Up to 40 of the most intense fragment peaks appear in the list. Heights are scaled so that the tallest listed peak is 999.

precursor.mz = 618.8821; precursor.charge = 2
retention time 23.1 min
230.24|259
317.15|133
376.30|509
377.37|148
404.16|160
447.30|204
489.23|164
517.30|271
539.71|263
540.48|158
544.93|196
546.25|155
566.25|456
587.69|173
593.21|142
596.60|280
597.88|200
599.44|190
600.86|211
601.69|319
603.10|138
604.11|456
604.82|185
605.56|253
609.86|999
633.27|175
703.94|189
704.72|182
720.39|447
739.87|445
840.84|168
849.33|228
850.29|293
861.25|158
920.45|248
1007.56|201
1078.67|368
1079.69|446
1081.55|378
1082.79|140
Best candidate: (tmt)-SSLSSK(ac)K(tmt) (confident)
Mods: a TMT 6/10/11-plex tag on the N-terminus, acetylation on K6 and a TMT 6/10/11-plex tag on K7
Monoisotopic mass: 1235.7491 Da
Precursor mass error: +0.4 ppm
Explained intensity: 38%
Bonds covered: 6 of 6
Observed mass: 1235.750 Da
Interpreted peaks: 317.15 is b1, 376.30 is y1, 377.37 is y1 iso1, 404.16 is b2, 489.23 is a3, 517.30 is b3, 546.25 is y2, 604.11 is b4, 609.86 is precursor-H2O²⁺, 633.27 is y3, 720.39 is y4, 861.25 is b6, 920.45 is y6

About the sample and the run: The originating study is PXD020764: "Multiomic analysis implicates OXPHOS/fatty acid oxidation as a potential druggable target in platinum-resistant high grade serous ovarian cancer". The sample was obtained from Homo sapiens. The sample: material: cells; health: high grade serous ovarian cancer; extract: acetyl-lysine peptide enrichment (acetylome); multiplexed conditions: cell line pairs (platinum-sensitive and resistant), carboplatin 8 h, 24 h or vehicle, plus bridge channel. Proteins were subjected to digestion with trypsin. Mass spectrometer Orbitrap Fusion, fragmentation CID. Expect fragment mass errors of up to 0.5 m/z.